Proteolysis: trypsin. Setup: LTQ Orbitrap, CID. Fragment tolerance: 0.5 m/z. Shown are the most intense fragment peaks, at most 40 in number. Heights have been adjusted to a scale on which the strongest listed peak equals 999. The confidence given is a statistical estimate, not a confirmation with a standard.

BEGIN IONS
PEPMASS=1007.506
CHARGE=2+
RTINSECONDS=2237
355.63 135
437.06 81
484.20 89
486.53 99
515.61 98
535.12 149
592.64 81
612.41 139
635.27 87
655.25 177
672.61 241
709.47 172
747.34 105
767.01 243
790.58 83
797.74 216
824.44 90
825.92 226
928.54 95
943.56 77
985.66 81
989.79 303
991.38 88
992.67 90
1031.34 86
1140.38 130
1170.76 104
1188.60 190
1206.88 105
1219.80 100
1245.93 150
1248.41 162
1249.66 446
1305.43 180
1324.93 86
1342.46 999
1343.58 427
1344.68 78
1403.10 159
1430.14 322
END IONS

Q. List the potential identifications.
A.
#1 VPASETSPGPPPMGPPPPSSK 0.99

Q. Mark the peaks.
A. 612.41 y6; 709.47 y7 +P; 1188.60 y12; 1245.93 y13 +G; 1342.46 y14 +P; 1430.14 y15 +S; 484.20 b5; 1170.76 y12-H2O; 1343.58 y14 iso1

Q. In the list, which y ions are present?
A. y6, y7, y12, y13, y14 and y15.

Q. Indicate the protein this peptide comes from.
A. Steroid receptor RNA activator 1 (SRA1, Q9HD15), residues 51 to 71.